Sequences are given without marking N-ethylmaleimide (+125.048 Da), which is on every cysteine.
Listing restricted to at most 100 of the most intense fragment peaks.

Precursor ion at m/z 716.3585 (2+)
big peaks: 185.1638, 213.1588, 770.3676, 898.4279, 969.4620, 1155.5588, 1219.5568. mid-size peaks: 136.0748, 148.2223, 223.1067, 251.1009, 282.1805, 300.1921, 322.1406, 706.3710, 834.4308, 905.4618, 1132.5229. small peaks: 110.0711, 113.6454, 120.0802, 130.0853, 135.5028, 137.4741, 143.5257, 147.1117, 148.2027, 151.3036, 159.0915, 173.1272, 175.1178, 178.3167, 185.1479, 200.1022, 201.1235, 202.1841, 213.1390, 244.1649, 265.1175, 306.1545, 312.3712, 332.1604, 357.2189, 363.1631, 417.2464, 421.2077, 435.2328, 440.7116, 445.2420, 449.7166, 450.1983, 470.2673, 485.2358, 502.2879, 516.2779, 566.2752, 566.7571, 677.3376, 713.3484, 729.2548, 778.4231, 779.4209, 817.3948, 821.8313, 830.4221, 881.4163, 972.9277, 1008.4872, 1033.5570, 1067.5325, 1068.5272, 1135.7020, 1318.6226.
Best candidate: IVSYAQGFMLM[+15.9949]R
Estimated probability: 0.75
Next best: IVSYAQGFM[+15.9949]LMR 0.25
Peak labels (best match):
- 1219.5568: y10
- 185.1638: a2
- 770.3676: y6
- 969.4620: y8
- 1155.5588: y10-CH4SO
- 898.4279: y7
- 213.1588: b2
- 223.1067: int SY-CO
- 1132.5229: y9
- 706.3710: y6-CH4SO
- 905.4618: y8-CH4SO
- 834.4308: y7-CH4SO
- 136.0748: imm Y
- 282.1805: b3-H2O
- 300.1921: b3
- 251.1009: int SY
- 322.1406: int SYA
- 421.2077: int VSYA
- 566.2752: y4
- 1068.5272: y9-CH4SO
- 713.3484: y5
- 435.2328: y3
- 175.1178: y1
- 120.0802: imm F
- 485.2358: y8++
- 445.2420: b4-H2O
- 1318.6226: y11
- 200.1022: int AQ
- 449.7166: y7++
- 450.1983: int SYAQ
- 566.7571: y9++
- 516.2779: b5-H2O
- 363.1631: int YAQ

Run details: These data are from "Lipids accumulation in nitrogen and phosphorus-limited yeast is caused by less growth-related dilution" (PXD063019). The study's record names Yarrowia lipolytica and Rhodotorula toruloides. Experimental condition: strain: IFO0880; material: cells; method: label-free data-dependent acquisition, Orbitrap Fusion Lumos. The protein sample was treated with trypsin for digestion. Fragmentation used: HCD.